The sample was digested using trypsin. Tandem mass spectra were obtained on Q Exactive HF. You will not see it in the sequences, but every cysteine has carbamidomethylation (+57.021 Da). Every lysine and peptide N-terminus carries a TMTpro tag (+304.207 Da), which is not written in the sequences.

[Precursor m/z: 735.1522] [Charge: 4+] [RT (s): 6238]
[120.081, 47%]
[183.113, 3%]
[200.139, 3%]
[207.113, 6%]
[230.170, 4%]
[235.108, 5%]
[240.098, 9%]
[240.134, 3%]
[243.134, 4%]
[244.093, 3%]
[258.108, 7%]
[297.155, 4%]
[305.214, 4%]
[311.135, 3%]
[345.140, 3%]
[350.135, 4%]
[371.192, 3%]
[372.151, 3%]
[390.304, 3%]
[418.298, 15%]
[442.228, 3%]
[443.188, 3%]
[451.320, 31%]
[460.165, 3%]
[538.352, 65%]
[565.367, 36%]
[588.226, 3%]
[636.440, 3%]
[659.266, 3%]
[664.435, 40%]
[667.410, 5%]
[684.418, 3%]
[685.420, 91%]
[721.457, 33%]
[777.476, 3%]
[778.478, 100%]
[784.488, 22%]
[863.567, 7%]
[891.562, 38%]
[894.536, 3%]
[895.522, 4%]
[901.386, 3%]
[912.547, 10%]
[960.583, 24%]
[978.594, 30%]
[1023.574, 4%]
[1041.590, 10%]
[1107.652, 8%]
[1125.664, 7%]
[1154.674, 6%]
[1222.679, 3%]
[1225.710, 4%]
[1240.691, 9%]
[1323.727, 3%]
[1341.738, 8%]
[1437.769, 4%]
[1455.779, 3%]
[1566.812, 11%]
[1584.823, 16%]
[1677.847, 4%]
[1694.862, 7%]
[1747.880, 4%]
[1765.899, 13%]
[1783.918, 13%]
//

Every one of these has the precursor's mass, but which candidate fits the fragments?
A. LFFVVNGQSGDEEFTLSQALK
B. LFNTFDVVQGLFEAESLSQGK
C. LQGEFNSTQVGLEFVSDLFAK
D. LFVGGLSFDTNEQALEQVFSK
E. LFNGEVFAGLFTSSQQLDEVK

The answer is D.

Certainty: 0.99
Labelled peaks: 778.478 [b5], 685.420 [y3], 538.352 [y2], 120.081 [F immonium], 664.435 [b3], 891.562 [b6], 565.367 [b2], 721.457 [b4], 451.320 [y1], 978.594 [b7], 960.583 [b7-H2O], 784.488 [y4], 1584.823 [b12], 418.298 [b1], 1765.899 [b14-H2O], 1783.918 [b14], 1566.812 [b12-H2O], 1041.590 [y6], 912.547 [y5], 1240.691 [b9], 240.098 [internal EQ-H2O], 1341.738 [b10], 1107.652 [b8-H2O], 1125.664 [b8], 863.567 [a6], 258.108 [internal EQ], 1694.862 [b13-H2O], 207.113 [internal SF-CO], 1154.674 [y7], 667.410 [y3-H2O], 235.108 [internal SF], 895.522 [y5-NH3], 1225.710 [y8], 243.134 [internal LE], 305.214 [intact tag], 350.135 [internal SFD], 1437.769 [b11-H2O], 1023.574 [y6-H2O], 372.151 [internal NEQ], 345.140 [internal TNE], 1455.779 [b11], 442.228 [internal EQAL], 371.192 [internal LEQ], 390.304 [a1], 894.536 [y5-H2O], 636.440 [a3], 443.188 [internal NEQA], 244.093 [internal NE], 460.165 [internal DTNE], 1323.727 [b10-H2O], 1222.679 [b9-H2O]